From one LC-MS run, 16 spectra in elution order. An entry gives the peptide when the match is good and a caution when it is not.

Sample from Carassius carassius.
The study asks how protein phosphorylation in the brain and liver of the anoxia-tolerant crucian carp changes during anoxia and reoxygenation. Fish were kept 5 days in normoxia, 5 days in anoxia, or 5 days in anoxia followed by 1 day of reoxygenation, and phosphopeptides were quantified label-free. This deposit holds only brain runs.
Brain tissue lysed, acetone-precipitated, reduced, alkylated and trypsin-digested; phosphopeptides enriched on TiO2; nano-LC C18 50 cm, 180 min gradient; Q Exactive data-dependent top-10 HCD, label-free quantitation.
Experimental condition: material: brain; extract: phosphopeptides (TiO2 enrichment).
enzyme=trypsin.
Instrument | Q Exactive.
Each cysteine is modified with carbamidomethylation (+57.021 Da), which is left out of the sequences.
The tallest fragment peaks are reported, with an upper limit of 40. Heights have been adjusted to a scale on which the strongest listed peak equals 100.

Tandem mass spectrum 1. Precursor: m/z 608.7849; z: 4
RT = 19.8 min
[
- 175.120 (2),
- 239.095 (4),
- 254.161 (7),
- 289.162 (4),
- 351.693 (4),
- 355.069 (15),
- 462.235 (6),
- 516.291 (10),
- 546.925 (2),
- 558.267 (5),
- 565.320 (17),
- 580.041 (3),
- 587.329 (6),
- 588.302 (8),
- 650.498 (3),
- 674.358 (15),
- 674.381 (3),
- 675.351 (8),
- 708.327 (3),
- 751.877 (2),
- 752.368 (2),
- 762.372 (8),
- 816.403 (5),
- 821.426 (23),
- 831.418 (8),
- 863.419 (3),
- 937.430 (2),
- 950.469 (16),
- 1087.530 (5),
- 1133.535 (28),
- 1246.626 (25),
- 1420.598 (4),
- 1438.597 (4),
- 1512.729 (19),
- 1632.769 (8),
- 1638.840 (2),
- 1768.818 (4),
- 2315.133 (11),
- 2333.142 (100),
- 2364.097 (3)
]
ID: RPHMADQEESSTSITSSGSTAPR 90%
Chemical formula: C96H158N32O40S
Share of listed intensity explained: 10%
Precursor neutral mass: 2431.110 Da
What each peak is:
175.12 y1+
588.30 y6+
675.35 y7+
762.37 y8+
863.42 y9+
254.16 b2+
708.33 b6+
1438.60 b13-H2O+

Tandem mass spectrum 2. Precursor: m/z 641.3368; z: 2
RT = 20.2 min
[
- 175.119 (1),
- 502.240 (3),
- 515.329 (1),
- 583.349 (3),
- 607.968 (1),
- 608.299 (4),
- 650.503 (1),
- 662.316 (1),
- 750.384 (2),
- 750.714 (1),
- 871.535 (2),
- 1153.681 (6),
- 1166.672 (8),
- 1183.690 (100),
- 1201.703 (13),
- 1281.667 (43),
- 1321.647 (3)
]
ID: RSS(+79.97)VKEVLAGR 50%; or RS(+79.97)SVKEVLAGR 40%
Too few site-determining ions to place the modification firmly.
Precursor neutral mass: 1280.659 Da
What each peak is for the leading candidate:
175.12 y1+
515.33 y5+
871.54 y8+
1281.67 p+

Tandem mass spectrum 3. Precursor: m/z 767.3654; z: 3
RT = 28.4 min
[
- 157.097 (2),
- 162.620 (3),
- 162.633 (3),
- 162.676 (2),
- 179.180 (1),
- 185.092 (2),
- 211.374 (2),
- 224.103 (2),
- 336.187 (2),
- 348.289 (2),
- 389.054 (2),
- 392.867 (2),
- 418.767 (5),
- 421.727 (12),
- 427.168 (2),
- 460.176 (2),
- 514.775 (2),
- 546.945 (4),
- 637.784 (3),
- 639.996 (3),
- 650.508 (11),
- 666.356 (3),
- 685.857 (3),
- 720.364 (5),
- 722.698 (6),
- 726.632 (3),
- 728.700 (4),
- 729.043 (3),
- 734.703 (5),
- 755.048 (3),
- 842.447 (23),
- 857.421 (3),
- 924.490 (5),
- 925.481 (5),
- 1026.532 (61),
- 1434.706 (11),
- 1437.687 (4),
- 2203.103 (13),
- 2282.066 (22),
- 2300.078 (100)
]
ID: SPTS(+79.97)PQKYPAHPSPQNSLQR 65%; or SPT(+79.97)SPQKYPAHPSPQNSLQR 10%; or S(+79.97)PTSPQKYPAHPSPQNSLQR 10%; or another sequence or form 15%
Too few site-determining ions to place the modification firmly.
Precursor neutral mass: 2299.074 Da
What each peak is for the leading candidate:
842.45 y7+
421.73 y7++
1026.53 y9+
185.09 b2+
637.78 b11++
157.10 a2+
734.70 p-H3PO4+++
2300.08 p+

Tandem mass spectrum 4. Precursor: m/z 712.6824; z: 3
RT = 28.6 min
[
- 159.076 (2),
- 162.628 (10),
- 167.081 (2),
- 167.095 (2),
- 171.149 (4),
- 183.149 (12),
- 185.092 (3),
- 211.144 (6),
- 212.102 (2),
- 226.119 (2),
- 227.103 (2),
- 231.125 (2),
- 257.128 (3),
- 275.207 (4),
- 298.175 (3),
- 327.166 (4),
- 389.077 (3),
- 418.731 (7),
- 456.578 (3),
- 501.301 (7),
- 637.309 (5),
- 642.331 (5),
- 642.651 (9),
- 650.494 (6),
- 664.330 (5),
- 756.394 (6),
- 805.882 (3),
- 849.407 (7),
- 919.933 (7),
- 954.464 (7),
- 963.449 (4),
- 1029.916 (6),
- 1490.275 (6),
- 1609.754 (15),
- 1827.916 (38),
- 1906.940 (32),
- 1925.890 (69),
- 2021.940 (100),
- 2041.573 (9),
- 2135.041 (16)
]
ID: LPSAASPMHTS(+79.97)PLHQPEKK 75%; or LPSAASPMHT(+79.97)SPLHQPEKK 15%
Too few site-determining ions to place the modification firmly.
Precursor neutral mass: 2135.025 Da
What each peak is for the leading candidate:
275.21 y2+
501.30 y4+
1609.75 y13+
919.93 y16++
1925.89 y17+
963.45 y17++
211.14 b2+
298.18 b3+
756.39 y13-H3PO4++
1827.92 y17-H3PO4+
183.15 a2+
159.08 internal SA
167.08 internal PS-H2O
185.09 internal PS
226.12 internal QP
227.10 internal PE
327.17 internal PSAA

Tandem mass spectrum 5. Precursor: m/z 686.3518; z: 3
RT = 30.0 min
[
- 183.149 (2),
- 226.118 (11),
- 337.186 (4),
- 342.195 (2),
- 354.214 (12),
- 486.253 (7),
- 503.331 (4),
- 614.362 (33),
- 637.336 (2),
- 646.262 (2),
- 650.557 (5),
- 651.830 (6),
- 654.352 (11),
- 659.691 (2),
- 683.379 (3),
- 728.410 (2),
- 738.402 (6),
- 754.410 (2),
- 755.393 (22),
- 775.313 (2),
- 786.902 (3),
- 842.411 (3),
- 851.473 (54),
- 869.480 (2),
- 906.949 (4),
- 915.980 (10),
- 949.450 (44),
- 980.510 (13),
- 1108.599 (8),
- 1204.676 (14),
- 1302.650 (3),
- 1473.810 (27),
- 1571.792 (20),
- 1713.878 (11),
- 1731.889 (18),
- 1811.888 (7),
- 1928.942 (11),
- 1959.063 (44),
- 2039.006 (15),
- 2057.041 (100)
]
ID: KVEEPATPQKPAS(+79.97)PQLTR 99%
Chemical formula: C86H146N25O31P
Share of listed intensity explained: 80%
Precursor neutral mass: 2056.034 Da
What each peak is:
614.36 y5+
949.45 y8+
1302.65 y11+
651.83 y11++
1571.79 y14+
1928.94 y17+
486.25 b4+
654.35 b6+
755.39 b7+
980.51 b9+
1108.60 b10+
683.38 y6-H3PO4+
342.20 y6-H3PO4++
754.41 y7-H3PO4+
851.47 y8-H3PO4+
1204.68 y11-H3PO4+
1473.81 y14-H3PO4+
842.41 y15-NH3++
1731.89 y16-H3PO4+
1811.89 y16-H2O+
915.98 y17-H3PO4++
2057.04 p+
226.12 internal PQ
354.21 internal PQK

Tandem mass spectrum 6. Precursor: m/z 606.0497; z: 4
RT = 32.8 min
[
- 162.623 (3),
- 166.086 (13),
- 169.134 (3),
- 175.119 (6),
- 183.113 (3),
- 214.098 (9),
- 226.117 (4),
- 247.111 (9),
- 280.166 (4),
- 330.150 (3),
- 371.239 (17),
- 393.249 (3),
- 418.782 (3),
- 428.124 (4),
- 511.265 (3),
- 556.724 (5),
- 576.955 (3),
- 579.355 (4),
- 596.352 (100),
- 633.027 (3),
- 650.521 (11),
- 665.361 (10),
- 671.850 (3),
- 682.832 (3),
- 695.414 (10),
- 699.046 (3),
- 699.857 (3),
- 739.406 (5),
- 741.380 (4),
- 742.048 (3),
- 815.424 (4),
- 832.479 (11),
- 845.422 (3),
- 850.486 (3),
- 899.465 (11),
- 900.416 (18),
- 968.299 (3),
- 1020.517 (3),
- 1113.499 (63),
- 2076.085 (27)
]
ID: VM(+15.99)T(+79.97)PVTSGKTS(+79.97)PVKHVPQPVR 60%; or VM(+15.99)T(+79.97)PVTS(+79.97)GKTSPVKHVPQPVR 10%; or VM(+15.99)T(+79.97)PVTSGKT(+79.97)SPVKHVPQPVR 10%; or VM(+15.99)T(+79.97)PVT(+79.97)SGKTSPVKHVPQPVR 5%
Too few site-determining ions to place the modification firmly.
Precursor neutral mass: 2420.170 Da
What each peak is for the leading candidate:
175.12 y1+
371.24 y3+
596.35 y5+
695.41 y6+
832.48 y7+
899.47 y16++
665.36 y18+++
247.11 b2+
428.12 b3+
850.49 y16-H3PO4++
183.11 b2-CH4SO+
330.15 b3-H3PO4+
226.12 internal PQ

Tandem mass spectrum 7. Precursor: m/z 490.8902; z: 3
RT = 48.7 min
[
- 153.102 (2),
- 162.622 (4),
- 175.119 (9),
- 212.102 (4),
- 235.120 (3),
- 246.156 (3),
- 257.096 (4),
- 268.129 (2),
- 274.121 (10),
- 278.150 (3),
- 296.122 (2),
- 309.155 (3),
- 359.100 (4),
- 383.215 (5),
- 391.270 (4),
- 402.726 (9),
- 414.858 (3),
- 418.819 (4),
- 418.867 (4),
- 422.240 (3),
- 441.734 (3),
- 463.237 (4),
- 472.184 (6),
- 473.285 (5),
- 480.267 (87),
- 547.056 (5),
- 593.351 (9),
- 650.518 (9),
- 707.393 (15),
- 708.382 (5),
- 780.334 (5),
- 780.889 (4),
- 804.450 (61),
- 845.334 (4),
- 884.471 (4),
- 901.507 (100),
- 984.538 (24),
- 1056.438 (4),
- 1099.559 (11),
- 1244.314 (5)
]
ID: LCDT(+79.97)PPNLPHAR 99%
Chemical formula: C59H96N19O21PS
Share of listed intensity explained: 82%
Precursor neutral mass: 1469.649 Da
What each peak is:
175.12 y1+
246.16 y2+
383.22 y3+
480.27 y4+
593.35 y5+
707.39 y6+
804.45 y7+
402.73 y7++
901.51 y8+
274.12 b2+
463.24 y4-NH3+
884.47 y8-NH3+
984.54 y9-H3PO4+
1099.56 y10-H3PO4+
472.18 b4-H3PO4+
780.33 b7-H3PO4+
212.10 internal PN
235.12 internal PH
309.16 internal PPN
422.24 internal PPNL

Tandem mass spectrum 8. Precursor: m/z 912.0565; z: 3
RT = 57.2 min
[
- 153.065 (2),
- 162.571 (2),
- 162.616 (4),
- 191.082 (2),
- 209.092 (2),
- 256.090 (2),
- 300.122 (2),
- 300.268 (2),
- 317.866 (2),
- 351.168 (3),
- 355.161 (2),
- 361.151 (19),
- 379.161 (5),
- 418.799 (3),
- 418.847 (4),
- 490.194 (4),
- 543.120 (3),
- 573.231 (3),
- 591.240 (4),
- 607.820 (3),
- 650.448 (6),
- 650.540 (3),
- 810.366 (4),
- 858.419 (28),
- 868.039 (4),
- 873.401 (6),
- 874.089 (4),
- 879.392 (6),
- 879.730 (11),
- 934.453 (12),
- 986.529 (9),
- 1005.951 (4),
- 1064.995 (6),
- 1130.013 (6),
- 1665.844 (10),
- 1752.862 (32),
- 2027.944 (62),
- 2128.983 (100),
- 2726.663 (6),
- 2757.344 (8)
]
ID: (-17.03)-QPS(+79.97)TETCDSSNIHEVKPEQIEDK 65%; or (-17.03)-QPST(+79.97)ETCDSSNIHEVKPEQIEDK 25%
Too few site-determining ions to place the modification firmly.
Precursor neutral mass: 2733.148 Da
What each peak is for the leading candidate:
858.42 y7+
607.82 y10++
1665.84 y14+
1752.86 y15+
934.45 y16++
2027.94 y17+
2128.98 y18+
1065.00 y18++
209.09 b2+
1005.95 y17-NH3++
191.08 b2-H2O+
379.16 b4-H3PO4+
879.39 p-H3PO4+++
355.16 internal PEQ
879.73 p-H3PO4+++ M+1

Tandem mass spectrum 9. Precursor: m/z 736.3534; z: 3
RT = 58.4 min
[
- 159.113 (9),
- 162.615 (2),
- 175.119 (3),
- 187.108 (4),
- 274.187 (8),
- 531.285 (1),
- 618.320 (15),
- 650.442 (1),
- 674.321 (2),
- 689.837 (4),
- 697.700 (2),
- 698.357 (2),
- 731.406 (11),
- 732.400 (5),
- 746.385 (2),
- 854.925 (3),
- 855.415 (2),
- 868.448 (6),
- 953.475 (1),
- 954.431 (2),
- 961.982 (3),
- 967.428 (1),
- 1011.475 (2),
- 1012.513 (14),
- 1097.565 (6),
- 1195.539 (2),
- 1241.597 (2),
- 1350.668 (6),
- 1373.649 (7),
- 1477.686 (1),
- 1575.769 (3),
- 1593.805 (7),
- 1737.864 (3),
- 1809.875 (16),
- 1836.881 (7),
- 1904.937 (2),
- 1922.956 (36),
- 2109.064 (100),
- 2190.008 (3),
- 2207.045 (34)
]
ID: SVLTDQRS(+79.97)LDSGHLSQEVR 95%; or SVLT(+79.97)DQRSLDSGHLSQEVR 5%
Too few site-determining ions to place the modification firmly.
Chemical formula: C87H148N29O36P
Share of listed intensity explained: 54%
Precursor neutral mass: 2206.038 Da
What each peak is for the leading candidate:
175.12 y1+
274.19 y2+
531.29 y4+
618.32 y5+
731.41 y6+
1012.51 y9+
954.43 y16++
674.32 y17+++
187.11 b2+
967.43 b8+
1195.54 b10+
1593.81 y14-H3PO4+
854.93 y15-H3PO4++
1809.88 y16-H3PO4+
1922.96 y17-H3PO4+
961.98 y17-H3PO4++
1097.57 b10-H3PO4+
1241.60 b12-H3PO4+
689.84 b13-H3PO4++
746.39 b14-H3PO4++
159.11 a2+
2207.05 p+

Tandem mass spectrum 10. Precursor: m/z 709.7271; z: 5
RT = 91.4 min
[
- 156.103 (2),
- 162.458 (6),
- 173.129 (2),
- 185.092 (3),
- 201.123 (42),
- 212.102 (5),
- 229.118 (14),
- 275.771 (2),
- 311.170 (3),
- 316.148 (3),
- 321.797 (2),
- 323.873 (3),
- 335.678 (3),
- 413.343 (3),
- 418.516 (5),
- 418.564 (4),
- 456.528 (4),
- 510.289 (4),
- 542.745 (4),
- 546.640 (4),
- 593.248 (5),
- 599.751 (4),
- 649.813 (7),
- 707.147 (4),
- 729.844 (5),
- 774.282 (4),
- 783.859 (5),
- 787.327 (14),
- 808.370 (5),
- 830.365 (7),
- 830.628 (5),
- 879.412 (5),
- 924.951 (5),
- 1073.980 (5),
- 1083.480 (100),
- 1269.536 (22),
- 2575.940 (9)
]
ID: DLNPSVLFSCHQEHQDALAIADPAQGHGSCGGR 60%; or another sequence or form 40%
Precursor neutral mass: 3543.599 Da
What each peak is:
593.25 y6+
787.33 y8+
1083.48 y11+
599.75 y12++
1269.54 y13+
1073.98 y21++
229.12 b2+
201.12 a2+
185.09 internal PS
212.10 internal NP

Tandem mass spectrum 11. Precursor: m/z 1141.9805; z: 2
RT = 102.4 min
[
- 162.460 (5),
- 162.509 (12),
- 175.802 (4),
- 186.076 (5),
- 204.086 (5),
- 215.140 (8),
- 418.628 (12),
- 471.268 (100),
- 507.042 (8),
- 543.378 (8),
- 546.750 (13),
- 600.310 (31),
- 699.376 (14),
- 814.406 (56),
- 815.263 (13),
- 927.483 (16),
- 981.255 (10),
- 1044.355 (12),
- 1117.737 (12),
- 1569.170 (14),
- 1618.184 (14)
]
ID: ITLEDDS(+79.97)DEEELDVEPAQR 85%; or another sequence or form 15%
Chemical formula: C90H144N23O44P
Share of listed intensity explained: 61%
Precursor neutral mass: 2281.946 Da
What each peak is:
471.27 y4+
600.31 y5+
699.38 y6+
814.41 y7+
927.48 y8+
215.14 b2+

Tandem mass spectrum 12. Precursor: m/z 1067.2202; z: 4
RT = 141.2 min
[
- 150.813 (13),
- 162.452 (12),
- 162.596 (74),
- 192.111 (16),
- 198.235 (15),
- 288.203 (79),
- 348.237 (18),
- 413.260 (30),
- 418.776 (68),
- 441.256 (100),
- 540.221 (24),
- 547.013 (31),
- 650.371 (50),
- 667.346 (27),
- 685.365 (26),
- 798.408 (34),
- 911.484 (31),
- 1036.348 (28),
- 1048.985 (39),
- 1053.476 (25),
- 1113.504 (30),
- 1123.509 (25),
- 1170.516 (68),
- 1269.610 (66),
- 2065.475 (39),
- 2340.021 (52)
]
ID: RANVPEMLNEDYIS(+79.97)DVDEGEDAMTGETDKYLGPQDLR 25%; or RANVPEMLNEDY(+79.97)ISDVDEGEDAMTGETDKYLGPQDLR 15%; or RANVPEMLNEDYISDVDEGEDAMTGETDKY(+79.97)LGPQDLR 10%; or RANVPEMLNEDYISDVDEGEDAMTGET(+79.97)DKYLGPQDLR 5%; or another sequence or form 45%
Too few site-determining ions to place the modification firmly.
Precursor neutral mass: 4264.852 Da
What each peak is for the leading candidate:
288.20 y2+
685.37 y6+
2340.02 y21+
1170.52 y21++
441.26 b4+
667.35 b6+
798.41 b7+
911.48 b8+
1269.61 b11+
413.26 a4+

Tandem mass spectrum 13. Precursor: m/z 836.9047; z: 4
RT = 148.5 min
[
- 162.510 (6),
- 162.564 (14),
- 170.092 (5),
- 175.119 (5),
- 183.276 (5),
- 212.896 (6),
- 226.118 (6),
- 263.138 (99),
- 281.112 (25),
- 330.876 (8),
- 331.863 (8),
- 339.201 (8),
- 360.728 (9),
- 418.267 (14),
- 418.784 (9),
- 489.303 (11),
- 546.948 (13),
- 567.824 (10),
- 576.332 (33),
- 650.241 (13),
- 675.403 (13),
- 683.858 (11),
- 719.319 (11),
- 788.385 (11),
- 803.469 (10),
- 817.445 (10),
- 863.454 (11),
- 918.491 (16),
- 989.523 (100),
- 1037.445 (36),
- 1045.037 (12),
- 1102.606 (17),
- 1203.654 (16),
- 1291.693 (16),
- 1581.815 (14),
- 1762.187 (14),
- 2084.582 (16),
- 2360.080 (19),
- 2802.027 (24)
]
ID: RLS(+79.97)NVSSSGSINMTDSPQLSTLADQVSASLAK 30%; or RLSNVS(+79.97)SSGSINMTDSPQLSTLADQVSASLAK 15%; or RLSNVSS(+79.97)SGSINMTDSPQLSTLADQVSASLAK 15%; or RLSNVSSS(+79.97)GSINMTDSPQLSTLADQVSASLAK 15%; or another sequence or form 25%
Too few site-determining ions to place the modification firmly.
Precursor neutral mass: 3343.590 Da
What each peak is for the leading candidate:
418.27 y4+
489.30 y5+
576.33 y6+
675.40 y7+
803.47 y8+
918.49 y9+
989.52 y10+
1102.61 y11+
1203.65 y12+
719.32 b6-H2O+
1037.45 b10-H2O+
226.12 internal PQ
339.20 internal PQL

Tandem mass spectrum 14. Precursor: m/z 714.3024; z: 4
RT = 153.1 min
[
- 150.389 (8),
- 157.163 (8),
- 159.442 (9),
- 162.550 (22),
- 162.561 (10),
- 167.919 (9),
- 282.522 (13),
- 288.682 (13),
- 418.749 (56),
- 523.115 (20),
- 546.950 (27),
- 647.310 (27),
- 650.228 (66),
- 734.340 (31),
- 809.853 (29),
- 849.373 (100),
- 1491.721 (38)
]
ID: KGHYEFPS(+79.97)MEDIMAAFADSSEQQR 55%; or another sequence or form 45%
Precursor neutral mass: 2853.180 Da
What each peak is:
647.31 y5+
734.34 y6+
849.37 y7+
809.85 b14-H3PO4++

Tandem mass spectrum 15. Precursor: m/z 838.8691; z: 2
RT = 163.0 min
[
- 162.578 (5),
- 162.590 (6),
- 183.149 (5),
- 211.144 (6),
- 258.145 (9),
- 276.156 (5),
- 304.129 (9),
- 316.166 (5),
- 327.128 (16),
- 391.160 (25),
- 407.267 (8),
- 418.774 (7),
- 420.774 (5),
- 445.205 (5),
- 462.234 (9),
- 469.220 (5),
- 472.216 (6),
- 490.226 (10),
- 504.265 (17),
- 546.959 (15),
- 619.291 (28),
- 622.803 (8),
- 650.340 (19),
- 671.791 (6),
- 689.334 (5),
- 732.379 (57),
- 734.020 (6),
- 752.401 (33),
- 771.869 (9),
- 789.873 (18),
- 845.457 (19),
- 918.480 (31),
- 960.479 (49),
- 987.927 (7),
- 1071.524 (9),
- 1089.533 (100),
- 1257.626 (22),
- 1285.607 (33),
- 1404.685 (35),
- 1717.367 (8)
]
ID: SSFS(+79.97)VEDLLDEVEK 95%
Chemical formula: C69H110N15O31P
Share of listed intensity explained: 61%
Precursor neutral mass: 1675.724 Da
What each peak is:
276.16 y2+
504.27 y4+
619.29 y5+
732.38 y6+
845.46 y7+
960.48 y8+
1089.53 y9+
258.15 y2-H2O+
1071.52 y9-H2O+
1257.63 y11-H3PO4+
1404.69 y12-H3PO4+
304.13 b3-H2O+
391.16 b4-H3PO4+
490.23 b5-H3PO4+
789.87 p-H3PO4++

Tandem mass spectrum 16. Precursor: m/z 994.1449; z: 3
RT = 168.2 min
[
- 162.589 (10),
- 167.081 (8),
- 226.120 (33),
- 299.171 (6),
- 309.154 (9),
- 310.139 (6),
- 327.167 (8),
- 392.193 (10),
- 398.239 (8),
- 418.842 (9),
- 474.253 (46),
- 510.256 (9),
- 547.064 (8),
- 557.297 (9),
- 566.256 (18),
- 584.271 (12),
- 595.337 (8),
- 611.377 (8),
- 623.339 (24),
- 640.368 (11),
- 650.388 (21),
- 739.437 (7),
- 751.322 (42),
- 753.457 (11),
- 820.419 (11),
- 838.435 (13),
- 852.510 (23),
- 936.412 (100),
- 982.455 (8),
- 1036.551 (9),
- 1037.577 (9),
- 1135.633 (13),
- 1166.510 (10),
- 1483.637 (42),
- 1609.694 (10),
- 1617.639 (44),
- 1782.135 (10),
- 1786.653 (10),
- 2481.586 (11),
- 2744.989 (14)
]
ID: IQGVLELVDSIPLPQSTSS(+79.97)PPST(+79.97)PTEK 35%; or IQGVLELVDSIPLPQS(+79.97)TSSPPST(+79.97)PTEK 15%; or IQGVLELVDSIPLPQST(+79.97)SSPPST(+79.97)PTEK 15%; or IQGVLELVDSIPLPQSTS(+79.97)SPPST(+79.97)PTEK 10%; or another sequence or form 25%
Too few site-determining ions to place the modification firmly.
Precursor neutral mass: 2979.413 Da
What each peak is for the leading candidate:
474.25 y4+
936.41 y8+
299.17 b3+
398.24 b4+
640.37 b6+
753.46 b7+
852.51 b8+
557.30 y5-H3PO4+
838.44 y8-H3PO4+
623.34 b6-NH3+
1036.55 b10-H2O+